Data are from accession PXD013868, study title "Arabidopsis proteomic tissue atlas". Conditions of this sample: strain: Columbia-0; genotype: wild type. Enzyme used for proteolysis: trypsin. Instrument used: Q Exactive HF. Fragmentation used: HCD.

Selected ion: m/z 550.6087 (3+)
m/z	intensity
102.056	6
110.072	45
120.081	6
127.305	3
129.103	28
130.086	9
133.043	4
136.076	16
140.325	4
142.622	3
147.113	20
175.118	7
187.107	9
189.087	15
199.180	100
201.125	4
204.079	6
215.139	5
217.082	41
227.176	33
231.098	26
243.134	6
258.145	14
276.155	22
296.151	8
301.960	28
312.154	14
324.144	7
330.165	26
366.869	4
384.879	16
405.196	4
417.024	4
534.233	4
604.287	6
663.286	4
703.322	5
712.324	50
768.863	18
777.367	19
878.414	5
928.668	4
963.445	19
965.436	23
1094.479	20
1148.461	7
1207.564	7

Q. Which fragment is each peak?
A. y1+ +K (147.11) | y2+ +E (276.16) | y3+ +E (405.20) | y4+ +E (534.23) | y5+ +E (663.29) | y7+ +SK (878.41) | y8+ +S (965.44) | y9+ +E (1094.48) | y10+ +L (1207.56) | y10++ (604.29) | y12++ +SE (712.32) | y13++ +L (768.86) | b2+ +IL (227.18) | y1-H2O+ (129.10) | y1-NH3+ (130.09) | y2-H2O+ (258.15) | y12-H2O++ (703.32) | a2+ (199.18) | int. SE-CO (189.09) | int. LS (201.13) | int. EL-CO (215.14) | int. SE (217.08) | int. EL (243.13) | int. LSE-H2O (312.15) | int. LSE (330.17) | imm. E (102.06)

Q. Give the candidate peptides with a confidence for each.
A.
1. ILSELESSKEEEEK (99%)

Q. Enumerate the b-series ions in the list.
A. b2.

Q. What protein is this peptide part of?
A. WEB family protein At3g02930, chloroplastic (At3g02930, Q9M8T5), residues 437 to 450 (shared; other genes: 3).

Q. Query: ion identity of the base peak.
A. Assignment for m/z 199.180: a2+, i.e. the first 2 residues (IL), charge 1+, minus CO.

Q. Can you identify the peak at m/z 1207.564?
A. m/z 1207.564 corresponds to y10+, i.e. the last 10 residues (LESSKEEEEK), charge 1+.